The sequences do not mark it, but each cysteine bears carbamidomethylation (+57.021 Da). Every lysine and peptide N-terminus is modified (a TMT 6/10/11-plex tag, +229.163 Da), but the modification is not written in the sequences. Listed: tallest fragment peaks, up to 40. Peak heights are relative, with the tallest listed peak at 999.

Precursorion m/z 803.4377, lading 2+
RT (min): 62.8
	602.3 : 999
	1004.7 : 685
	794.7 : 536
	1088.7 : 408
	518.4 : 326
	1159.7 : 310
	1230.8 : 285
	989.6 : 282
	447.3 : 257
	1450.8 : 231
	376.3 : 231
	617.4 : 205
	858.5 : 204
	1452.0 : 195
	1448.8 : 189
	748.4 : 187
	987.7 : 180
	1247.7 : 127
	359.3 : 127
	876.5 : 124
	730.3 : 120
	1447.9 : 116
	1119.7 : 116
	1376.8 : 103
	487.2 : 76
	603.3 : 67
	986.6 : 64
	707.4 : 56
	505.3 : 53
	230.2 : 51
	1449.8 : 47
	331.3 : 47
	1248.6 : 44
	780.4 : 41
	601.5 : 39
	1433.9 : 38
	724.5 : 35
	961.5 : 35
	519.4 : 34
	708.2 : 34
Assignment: EQDQQMVAAK
Estimated confidence: 0.99
PTMs: only the fixed ones
Monoisotopic mass: 1604.8598 Da
Precursor mass error: +0.7 ppm
Matched intensity: 81%
Bond coverage: 9 of 9
Protein match: PAS domain S-box protein (PAPYR_6182, A0ABQ8UHE1)
Residues: 892-901
Organism: Paratrimastix pyriformis
Precursor neutral mass: 1604.861 Da
Stretches of unproven order: none
Peaks accounted for:
376.3,y1+ +K
447.3,y2+ +A
518.4,y3+ +A
617.4,y4+ +V
748.4,y5+ +M
876.5,y6+ +Q
1004.7,y7+ +Q
1119.7,y8+ +D
1247.7,y9+ +Q
359.3,b1+ +E
487.2,b2+ +Q
602.3,b3+ +D
730.3,b4+ +Q
858.5,b5+ +Q
989.6,b6+ +M
1088.7,b7+ +V
1159.7,b8+ +A
986.6,y7-H2O+
331.3,a1+
961.5,a6+
1230.8,b9+ or y9-NH3+
794.7,p-H2O++
519.4,y3+ isotope
603.3,b3+ isotope
1248.6,y9+ isotope

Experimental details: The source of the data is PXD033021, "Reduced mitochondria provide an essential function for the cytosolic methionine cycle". The sample was obtained from Paratrimastix pyriformis. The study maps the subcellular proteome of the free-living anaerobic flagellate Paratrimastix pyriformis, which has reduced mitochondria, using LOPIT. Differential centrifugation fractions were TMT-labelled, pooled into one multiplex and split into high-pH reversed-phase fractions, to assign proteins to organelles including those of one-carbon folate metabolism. Sample conditions: material: cells; tmt channels: differential centrifugation subcellular fractions (LOPIT). Digestion was done with trypsin. For these measurements the instrument was Orbitrap Fusion and fragmentation was done by CID. Fragment m/z values are accurate only to about 0.5.